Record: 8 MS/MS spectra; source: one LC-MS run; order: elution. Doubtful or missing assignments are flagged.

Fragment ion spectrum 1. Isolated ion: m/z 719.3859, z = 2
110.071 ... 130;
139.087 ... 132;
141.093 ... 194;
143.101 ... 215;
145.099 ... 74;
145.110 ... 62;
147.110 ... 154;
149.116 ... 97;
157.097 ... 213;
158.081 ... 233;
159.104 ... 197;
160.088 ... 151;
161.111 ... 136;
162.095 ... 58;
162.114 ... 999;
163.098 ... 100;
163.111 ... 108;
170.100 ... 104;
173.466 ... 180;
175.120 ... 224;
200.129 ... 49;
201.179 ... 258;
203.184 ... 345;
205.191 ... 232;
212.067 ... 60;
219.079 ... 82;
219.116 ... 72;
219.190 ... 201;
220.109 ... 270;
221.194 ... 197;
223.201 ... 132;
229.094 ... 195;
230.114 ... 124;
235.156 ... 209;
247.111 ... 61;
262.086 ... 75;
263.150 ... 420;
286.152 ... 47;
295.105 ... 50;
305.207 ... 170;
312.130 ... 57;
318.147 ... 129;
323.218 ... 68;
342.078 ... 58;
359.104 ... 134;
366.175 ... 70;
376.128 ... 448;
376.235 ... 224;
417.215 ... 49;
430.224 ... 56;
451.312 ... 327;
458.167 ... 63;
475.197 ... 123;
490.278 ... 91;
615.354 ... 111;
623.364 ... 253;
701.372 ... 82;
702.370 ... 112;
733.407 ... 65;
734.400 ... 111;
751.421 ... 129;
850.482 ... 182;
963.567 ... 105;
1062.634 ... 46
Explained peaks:
451.312  y1 +K[iTRAQ8plex]
623.364  y3 +GD
751.421  y4 +Q
850.482  y5 +V
963.567  y6 +I
1062.634  y7 +V
229.094  b2 +NN
376.128  b3 +M[Oxidation]
475.197  b4 +V
733.407  y4-H2O
734.400  y4-NH3
212.067  b2-NH3
312.130  b3-CH4SO
359.104  b3-NH3
458.167  b4-NH3
Possible sequences:
1. NNM[Oxidation]VIVQGDK[iTRAQ8plex] (confidence 99%)
Calculated monoisotopic mass: 1436.7600 Da
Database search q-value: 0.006

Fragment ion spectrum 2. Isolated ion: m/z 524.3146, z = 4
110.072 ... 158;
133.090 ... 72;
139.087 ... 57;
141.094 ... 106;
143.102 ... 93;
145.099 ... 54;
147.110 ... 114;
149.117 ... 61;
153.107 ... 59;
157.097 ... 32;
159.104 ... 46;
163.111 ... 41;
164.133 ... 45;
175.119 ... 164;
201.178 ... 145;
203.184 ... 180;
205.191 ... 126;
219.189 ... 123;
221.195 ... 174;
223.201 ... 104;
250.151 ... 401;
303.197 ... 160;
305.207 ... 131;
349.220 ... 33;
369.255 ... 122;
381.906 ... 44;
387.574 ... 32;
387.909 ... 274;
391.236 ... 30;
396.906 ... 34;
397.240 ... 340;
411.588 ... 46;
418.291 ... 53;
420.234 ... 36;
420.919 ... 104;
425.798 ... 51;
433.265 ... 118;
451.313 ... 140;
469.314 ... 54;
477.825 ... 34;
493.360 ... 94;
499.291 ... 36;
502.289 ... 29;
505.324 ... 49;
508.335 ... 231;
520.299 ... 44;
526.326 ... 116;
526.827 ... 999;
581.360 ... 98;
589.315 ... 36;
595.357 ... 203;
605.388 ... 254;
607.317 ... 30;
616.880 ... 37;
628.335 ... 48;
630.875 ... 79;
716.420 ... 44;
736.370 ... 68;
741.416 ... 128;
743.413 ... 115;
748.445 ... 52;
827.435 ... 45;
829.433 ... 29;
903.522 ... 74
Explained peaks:
451.313  y1 +K[iTRAQ8plex]
508.335  y2 +G
605.388  y3 +P
303.197  y3++
369.255  b1++ +[iTRAQ8plex]-K[iTRAQ8plex]
425.798  b2++ +L
469.314  b3++ +S
526.827  b4++ +D
595.357  b5++ +H
397.240  b5+++
630.875  b6++ +A
420.919  b6+++
716.420  y4-H2O
110.072  imm(H)
Possible sequences:
1. [iTRAQ8plex]-K[iTRAQ8plex]LSDHAVEPGK[iTRAQ8plex] picked at isotope +1 (confidence 99%)
Calculated monoisotopic mass: 2092.2409 Da
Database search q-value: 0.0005

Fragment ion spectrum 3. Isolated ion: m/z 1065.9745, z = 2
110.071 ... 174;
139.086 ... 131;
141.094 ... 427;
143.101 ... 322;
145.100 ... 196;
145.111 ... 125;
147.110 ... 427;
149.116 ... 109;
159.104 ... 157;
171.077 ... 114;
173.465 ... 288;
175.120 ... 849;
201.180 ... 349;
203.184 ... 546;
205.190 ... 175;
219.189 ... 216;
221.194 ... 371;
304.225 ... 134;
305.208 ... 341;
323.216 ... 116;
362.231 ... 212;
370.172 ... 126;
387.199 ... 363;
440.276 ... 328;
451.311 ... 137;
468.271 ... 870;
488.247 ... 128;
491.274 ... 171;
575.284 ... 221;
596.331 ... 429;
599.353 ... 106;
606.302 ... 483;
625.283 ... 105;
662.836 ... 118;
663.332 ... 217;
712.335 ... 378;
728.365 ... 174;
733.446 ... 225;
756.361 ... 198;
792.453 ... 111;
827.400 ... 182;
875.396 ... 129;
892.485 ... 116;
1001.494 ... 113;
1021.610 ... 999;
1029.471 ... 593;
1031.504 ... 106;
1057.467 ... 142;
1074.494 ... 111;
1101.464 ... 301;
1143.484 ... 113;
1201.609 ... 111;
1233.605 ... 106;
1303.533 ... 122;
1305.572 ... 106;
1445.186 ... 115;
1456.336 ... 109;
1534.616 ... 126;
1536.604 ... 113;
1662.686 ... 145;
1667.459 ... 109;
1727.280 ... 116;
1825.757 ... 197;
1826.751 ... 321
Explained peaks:
175.120  y1 +R
387.199  y3 +PD
488.247  y4 +T
575.284  y5 +S
712.335  y6 +H
875.396  y7 +Y
1029.471  y9 +PG
1303.533  y11 +C[Carbamidomethyl]N
1534.616  y13 +C[Carbamidomethyl]A
1662.686  y14 +Q
468.271  b1 +[iTRAQ8plex]-Y
596.331  b2 +Q
756.361  b3 +C[Carbamidomethyl]
827.400  b4 +A
1101.464  b6 +C[Carbamidomethyl]N
370.172  y3-NH3
440.276  a1
728.365  a3
110.071  imm(H)
Possible sequences:
1. [iTRAQ8plex]-YQC[Carbamidomethyl]AC[Carbamidomethyl]NPGYHSTPDR picked at isotope +1 (confidence 99%)
Calculated monoisotopic mass: 2128.9362 Da
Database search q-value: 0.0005

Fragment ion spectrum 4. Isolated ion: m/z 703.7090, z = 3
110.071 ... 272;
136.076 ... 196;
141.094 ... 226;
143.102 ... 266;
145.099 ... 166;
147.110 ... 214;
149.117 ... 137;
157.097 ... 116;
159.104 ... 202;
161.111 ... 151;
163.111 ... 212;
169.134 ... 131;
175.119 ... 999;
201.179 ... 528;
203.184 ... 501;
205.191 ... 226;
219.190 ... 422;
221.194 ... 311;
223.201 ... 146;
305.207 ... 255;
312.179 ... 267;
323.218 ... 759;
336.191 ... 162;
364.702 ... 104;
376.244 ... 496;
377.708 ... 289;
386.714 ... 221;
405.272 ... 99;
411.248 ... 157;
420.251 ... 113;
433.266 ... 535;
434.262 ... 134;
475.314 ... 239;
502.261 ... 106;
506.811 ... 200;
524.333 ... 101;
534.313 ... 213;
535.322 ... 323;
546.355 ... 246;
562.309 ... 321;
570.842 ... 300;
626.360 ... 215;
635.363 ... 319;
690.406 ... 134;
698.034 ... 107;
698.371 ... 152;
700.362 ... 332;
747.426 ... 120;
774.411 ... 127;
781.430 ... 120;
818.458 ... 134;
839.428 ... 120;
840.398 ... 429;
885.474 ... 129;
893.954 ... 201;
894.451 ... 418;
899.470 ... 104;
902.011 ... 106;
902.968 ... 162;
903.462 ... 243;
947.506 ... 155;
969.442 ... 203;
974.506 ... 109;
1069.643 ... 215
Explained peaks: none made
Possible sequences: unknown

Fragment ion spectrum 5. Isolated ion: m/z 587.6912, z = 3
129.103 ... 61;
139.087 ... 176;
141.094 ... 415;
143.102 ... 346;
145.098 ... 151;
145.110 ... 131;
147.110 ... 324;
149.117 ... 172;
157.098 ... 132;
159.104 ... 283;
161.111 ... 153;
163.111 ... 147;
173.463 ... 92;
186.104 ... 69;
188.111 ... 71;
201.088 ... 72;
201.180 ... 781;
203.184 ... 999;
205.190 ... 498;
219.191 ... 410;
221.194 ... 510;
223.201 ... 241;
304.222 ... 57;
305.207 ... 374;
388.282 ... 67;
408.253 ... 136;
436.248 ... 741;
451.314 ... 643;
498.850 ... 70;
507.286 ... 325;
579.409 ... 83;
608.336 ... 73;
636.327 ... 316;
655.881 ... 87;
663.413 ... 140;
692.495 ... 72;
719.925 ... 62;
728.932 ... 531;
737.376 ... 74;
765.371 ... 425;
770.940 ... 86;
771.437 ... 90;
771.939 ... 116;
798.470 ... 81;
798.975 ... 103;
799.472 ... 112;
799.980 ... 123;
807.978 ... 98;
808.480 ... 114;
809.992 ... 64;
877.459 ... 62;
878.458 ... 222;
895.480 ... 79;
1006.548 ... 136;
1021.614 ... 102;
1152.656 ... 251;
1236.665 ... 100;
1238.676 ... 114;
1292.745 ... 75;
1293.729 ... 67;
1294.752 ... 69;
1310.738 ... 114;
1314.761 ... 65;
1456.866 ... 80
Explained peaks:
451.314  y1 +K[iTRAQ8plex]
498.850  y3++ +LK[iTRAQ8plex]
663.413  y6++ +AEE
436.248  b1 +[iTRAQ8plex]-M
507.286  b2 +A
636.327  b3 +E
765.371  b4 +E
878.458  b5 +L
1310.738  b6 +K[iTRAQ8plex]
655.881  b6++
1292.745  b6-H2O
1293.729  b6-NH3
408.253  a1
608.336  a3
737.376  a4
305.207  tag ion
Possible sequences:
1. [iTRAQ8plex]-MAEELK[iTRAQ8plex]K[iTRAQ8plex] (confidence 98%)
Calculated monoisotopic mass: 1760.0634 Da
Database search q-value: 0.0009
Specificity: one end was not made by the enzyme

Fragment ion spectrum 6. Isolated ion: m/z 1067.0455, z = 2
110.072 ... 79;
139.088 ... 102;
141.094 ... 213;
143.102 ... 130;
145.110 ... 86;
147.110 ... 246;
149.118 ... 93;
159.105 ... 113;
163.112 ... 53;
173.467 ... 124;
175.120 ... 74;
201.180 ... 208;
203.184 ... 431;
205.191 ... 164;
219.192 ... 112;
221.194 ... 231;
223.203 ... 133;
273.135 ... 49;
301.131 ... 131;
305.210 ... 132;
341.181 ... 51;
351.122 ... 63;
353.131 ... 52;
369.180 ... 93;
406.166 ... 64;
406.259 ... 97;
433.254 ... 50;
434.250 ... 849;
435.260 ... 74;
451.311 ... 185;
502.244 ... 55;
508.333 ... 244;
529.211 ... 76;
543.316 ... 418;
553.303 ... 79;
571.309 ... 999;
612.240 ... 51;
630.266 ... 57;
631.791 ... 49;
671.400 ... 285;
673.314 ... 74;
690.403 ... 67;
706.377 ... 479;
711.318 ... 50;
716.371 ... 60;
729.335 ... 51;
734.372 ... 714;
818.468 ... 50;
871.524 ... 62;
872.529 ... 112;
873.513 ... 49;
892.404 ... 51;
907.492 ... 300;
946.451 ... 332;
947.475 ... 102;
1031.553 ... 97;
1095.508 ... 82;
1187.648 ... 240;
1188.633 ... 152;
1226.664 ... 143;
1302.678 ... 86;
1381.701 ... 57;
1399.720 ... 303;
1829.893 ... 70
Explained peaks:
451.311  y1 +K[iTRAQ8plex]
508.333  y2 +G
671.400  y3 +Y
871.524  y5 +TV
1031.553  y6 +C[Carbamidomethyl]
1187.648  y8 +GV
1302.678  y9 +N[Deamidated]
1399.720  y10 +P
434.250  b1 +[iTRAQ8plex]-E
571.309  b2 +H
734.372  b3 +Y
946.451  b5 +PN[Deamidated]
502.244  b6++ +G
631.791  b8++ +VC[Carbamidomethyl]
1381.701  y10-H2O
553.303  b2-H2O
716.371  b3-H2O
673.314  b9-H2O++
406.259  a1
543.316  a2
706.377  a3
273.135  int(HY-CO)
301.131  int(HY)
110.072  imm(H)
305.210  tag ion
Possible sequences:
1. [iTRAQ8plex]-EHYPN[Deamidated]GVC[Carbamidomethyl]TVYGK[iTRAQ8plex] (confidence 99%)
Calculated monoisotopic mass: 2132.0822 Da
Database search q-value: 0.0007

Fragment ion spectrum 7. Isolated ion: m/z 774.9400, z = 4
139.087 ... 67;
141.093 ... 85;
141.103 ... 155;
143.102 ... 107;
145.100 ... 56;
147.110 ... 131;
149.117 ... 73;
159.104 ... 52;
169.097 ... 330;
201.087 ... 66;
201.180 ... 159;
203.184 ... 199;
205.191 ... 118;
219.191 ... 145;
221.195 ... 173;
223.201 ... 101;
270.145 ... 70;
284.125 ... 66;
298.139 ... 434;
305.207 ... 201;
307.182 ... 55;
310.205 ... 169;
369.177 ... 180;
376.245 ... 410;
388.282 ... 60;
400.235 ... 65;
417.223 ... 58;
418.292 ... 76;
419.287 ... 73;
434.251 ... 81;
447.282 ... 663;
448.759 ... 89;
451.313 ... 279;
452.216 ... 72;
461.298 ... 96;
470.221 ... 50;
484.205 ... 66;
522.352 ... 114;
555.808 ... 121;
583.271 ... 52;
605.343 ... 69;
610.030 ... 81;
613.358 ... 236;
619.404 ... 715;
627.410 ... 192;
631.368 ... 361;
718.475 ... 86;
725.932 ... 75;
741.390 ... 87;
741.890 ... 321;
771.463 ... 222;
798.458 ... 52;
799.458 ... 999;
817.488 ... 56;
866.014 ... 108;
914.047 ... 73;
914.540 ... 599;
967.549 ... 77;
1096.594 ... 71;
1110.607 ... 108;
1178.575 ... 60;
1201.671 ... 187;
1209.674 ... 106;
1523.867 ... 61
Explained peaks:
451.313  y1 +K[iTRAQ8plex]
522.352  y2 +A
619.404  y3 +P
310.205  y3++
718.475  y4 +V
1201.671  y9
817.488  y10++ +K[iTRAQ8plex]
866.014  y11++ +P
914.540  y12++ +P
610.030  y12+++
376.245  b1 +[iTRAQ8plex]-A
447.282  b2 +A
631.368  b4 +PS
799.458  b6 +PA
967.549  b8 +PA
1096.594  b9 +E
613.358  b4-H2O
419.287  a2
771.463  a6
141.103  int(AP-CO)
169.097  int(AP)
201.087  int(AE)
270.145  int(ATP)
284.125  int(PGE)
298.139  int(PAE)
369.177  int(APAE)
470.221  int(PAEAT)
484.205  int(PGEAE)
583.271  int(PGEAEV)
627.410  int(PPK[iTRAQ8plex])
Possible sequences:
1. [iTRAQ8plex]-AAPSPAPAEATPPK[iTRAQ8plex]PGEAEVPAK[iTRAQ8plex] picked at isotope +1 (confidence 99%)
Calculated monoisotopic mass: 3094.7431 Da
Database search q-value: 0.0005

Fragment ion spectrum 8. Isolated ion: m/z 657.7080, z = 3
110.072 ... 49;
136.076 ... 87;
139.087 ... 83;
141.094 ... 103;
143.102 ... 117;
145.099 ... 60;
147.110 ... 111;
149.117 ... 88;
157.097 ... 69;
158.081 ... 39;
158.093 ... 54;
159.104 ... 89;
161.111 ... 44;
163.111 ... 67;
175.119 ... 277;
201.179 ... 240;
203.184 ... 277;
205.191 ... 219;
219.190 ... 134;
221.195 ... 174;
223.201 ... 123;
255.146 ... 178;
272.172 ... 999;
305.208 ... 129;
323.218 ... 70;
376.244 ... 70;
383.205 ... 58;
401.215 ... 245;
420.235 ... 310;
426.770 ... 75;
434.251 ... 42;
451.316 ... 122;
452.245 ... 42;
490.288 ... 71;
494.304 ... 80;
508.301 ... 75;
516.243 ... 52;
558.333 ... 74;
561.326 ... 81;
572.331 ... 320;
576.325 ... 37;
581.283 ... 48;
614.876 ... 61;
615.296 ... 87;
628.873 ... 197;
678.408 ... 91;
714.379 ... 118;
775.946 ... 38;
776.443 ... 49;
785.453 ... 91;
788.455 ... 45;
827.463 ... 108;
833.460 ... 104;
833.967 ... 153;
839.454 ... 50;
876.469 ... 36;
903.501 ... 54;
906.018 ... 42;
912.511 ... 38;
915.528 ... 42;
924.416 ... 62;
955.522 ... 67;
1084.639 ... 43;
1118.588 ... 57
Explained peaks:
175.119  y1 +R
272.172  y2 +P
401.215  y3 +E
516.243  y4 +D
714.379  y6 +VV
827.463  y7 +L
955.522  y8 +Q
1118.588  y9 +Y
775.946  y10++ +K[iTRAQ8plex]
420.235  b1 +[iTRAQ8plex]-D
426.770  b2++ +K[iTRAQ8plex]
508.301  b3++ +Y
572.331  b4++ +Q
628.873  b5++ +L
678.408  b6++ +V
785.453  b8++ +VD
158.093  y1-NH3
255.146  y2-NH3
383.205  y3-H2O
776.443  b8-H2O++
136.076  imm(Y)
Possible sequences:
1. [iTRAQ8plex]-DK[iTRAQ8plex]YQLVVDEPR picked at isotope +1 (confidence 99%)
Calculated monoisotopic mass: 1969.1094 Da
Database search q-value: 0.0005

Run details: The origin of the sample is Sus scrofa domesticus. Weaned piglets were fed a control diet (1.31% lysine), a lysine-deficient diet (0.83%), or a lysine-deficient diet followed by rescue with the control level, to test whether satellite cells and the mTORC1 pathway mediate lysine-driven muscle growth. Longissimus dorsi muscle from day 28 was analysed by 8-plex iTRAQ proteomics, with the three diet groups multiplexed in each run. Digestion protease: trypsin. Instrument: Orbitrap Fusion (fragmentation by HCD).